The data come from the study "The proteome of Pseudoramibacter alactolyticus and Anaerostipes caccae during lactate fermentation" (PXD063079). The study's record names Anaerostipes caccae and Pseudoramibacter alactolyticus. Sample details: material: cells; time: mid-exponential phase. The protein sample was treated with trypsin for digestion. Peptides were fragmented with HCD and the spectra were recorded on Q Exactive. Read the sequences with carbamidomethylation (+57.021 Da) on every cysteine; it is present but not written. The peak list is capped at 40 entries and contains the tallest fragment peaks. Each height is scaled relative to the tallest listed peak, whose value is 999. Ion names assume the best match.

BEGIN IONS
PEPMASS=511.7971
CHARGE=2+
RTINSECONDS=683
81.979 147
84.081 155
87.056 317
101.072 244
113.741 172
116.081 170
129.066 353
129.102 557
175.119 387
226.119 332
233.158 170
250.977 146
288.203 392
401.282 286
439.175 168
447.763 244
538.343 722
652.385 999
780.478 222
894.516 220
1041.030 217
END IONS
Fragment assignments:
Imm-K-17: 84.081
Imm-N: 87.056
a2: 101.072
b2: 129.066
y1: 175.119
y2: 288.203
y3: 401.282
y7^2: 447.763
y4: 538.343
y5: 652.385
y6: 780.478
y7: 894.516
What it could be:
- GANKNHIIR (confident)
Chemical formula: C43H75N17O12; Backbone bonds with an ion: 7 of 8; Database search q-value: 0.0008; Protein: Glycerol kinase (glpK, E6MJW5); Order not shown by the fragments: G1-A2